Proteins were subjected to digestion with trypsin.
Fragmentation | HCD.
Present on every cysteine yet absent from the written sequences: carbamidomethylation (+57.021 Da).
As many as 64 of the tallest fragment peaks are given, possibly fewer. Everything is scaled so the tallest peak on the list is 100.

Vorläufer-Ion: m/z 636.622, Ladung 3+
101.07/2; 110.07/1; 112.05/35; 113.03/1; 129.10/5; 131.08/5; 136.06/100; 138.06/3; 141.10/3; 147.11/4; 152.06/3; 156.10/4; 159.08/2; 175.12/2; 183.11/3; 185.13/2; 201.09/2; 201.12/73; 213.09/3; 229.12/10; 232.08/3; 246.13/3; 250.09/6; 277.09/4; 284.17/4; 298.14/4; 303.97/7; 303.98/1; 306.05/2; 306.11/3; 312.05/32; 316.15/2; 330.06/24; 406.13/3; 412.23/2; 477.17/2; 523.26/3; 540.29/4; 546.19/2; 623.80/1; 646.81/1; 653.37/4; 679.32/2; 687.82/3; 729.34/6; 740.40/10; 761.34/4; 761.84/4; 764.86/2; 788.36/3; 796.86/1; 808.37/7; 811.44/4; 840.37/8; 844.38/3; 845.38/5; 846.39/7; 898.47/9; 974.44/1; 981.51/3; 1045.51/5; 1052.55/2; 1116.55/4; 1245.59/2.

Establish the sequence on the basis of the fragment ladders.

The neutral mass of the precursor (m/z 636.622, 3+) is 1906.844 Da.

Beginning at water plus a proton (19.018), read the y ions from the C-terminus:
y1 147.11: +128.09 = K
y2 284.17: +137.06 = H
y3 412.23: +128.06 = Q
y4 540.29: +128.06 = Q
y5 653.37: +113.08 = L/I
y6 740.40: +87.03 = S
y7 811.44: +71.04 = A
y8 898.47: +87.03 = S
y9 1045.51: +147.04 = M(+15.99)
y10 1116.55: +71.04 = A
y11 1245.59: +129.04 = E
What remains between the final y ion and the whole peptide (MH+)? 662.26 = a gap (residues unknown)

b ions: N-terminus first, starting mass one proton (1.007):
b2 229.12: +228.11 = a gap that could be D + L/I, or E + V, or M + P
b3 316.15: +87.03 = S

Between the cleavages of b 316.15 and y 1245.59, by the precursor mass: 347.12 = a gap (residues unknown)

Combined: [228.11 Da]S[347.12 Da]EAM[Oxidation]SASLQQHK. These steps give only the mass of each gap. Mass does not tell L from I, so L stands for either.

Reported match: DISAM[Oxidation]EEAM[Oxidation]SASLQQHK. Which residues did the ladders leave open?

Gap 228.11 -> DI (228.111)
Gap 347.12 -> AM[Oxidation]E (347.115)
Whole peptide: calculated 1906.840 Da, measured 1906.844.

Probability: 0.99
Peak assignments:
101.07  imm Q
110.07  imm H
129.10  y1-H2O
147.11  y1
201.12  a2
229.12  b2
284.17  y2
298.14  b3-H2O
306.11  SAM[Oxidation] internal
316.15  b3
406.13  M[Oxidation]EE internal
412.23  y3
477.17  AM[Oxidation]EE internal
523.26  y9++
540.29  y4
653.37  y5
687.82  y12++
729.34  y13-CH4SO++
740.40  y6
761.34  y13++
761.84  y13++ isotope
764.86  y14-CH4SO++
796.86  y14++
808.37  y15-CH4SO++
811.44  y7
840.37  y15++
898.47  y8
981.51  y9-CH4SO
1045.51  y9
1052.55  y10-CH4SO
1116.55  y10
1245.59  y11